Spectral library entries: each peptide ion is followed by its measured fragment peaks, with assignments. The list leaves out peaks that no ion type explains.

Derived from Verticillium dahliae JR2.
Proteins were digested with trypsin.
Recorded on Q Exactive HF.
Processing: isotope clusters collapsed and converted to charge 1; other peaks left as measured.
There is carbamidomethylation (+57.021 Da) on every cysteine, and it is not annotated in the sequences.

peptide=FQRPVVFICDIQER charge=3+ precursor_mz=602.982
133.043=6 "C(cam) immonium", 169.133=6 "int(PV-CO)", 175.119=43 "y1", 197.128=6 "int(PV)", 276.064=8 "int(CD)", 304.162=7 "y2",
389.150=5 "int(ICD)", 545.304=42 "y4", 600.362=16 "a5", 628.357=25 "b5", 660.331=44 "y5", 699.430=26 "a6",
727.426=66 "b6", 820.358=100 "y6", 846.498=36 "a7", 874.493=81 "b7", 933.444=20 "y7", 959.584=16 "a8",
987.572=10 "b8", 1080.513=15 "y8"
Probability: 99%